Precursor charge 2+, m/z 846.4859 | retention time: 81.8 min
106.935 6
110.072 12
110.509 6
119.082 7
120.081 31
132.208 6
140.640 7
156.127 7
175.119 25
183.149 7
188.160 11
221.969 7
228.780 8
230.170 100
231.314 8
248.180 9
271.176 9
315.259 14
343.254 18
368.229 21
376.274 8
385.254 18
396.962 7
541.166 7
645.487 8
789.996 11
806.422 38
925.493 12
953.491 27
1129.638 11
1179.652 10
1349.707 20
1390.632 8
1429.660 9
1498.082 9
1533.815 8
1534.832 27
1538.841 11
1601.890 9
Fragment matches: y1 +R at 175.119, y3 +PL at 385.254, y9 at 1129.638, y11 +GY at 1349.707, b1 +[TMT6plex]-I at 343.254, b5 at 806.422, b6 +F at 953.491, b8 +LL at 1179.652, y2-NH3 at 271.176, y3-NH3 at 368.229, a1 at 315.259, a6 at 925.493, immonium F at 120.081, tag ion at 230.170
Proposed peptide: [TMT6plex]-IGYNEFLLQPLR
Certainty: high
Elemental formula: C77[13C]4H127N18[15N]O20 | Precursor mass error: -2.2 ppm | Matched intensity: 61% | Bond coverage: 7 of 11 | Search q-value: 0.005 | Protein's organism: Oryctolagus cuniculus | Observed mass: 1690.957 Da | Order not fixed by the main ion series: G2-Y3, N4-E5, P10-L11

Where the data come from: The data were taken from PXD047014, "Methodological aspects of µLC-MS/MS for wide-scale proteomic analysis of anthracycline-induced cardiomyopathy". Organism of origin: Oryctolagus cuniculus. Sample conditions: strain: New Zealand White; material: left ventricular myocardium; tmt channels: daunorubicin-treated and saline control, 3 animals each. Cleavage enzyme: trypsin. Instrument used: Q Exactive. Fragmentation used: HCD.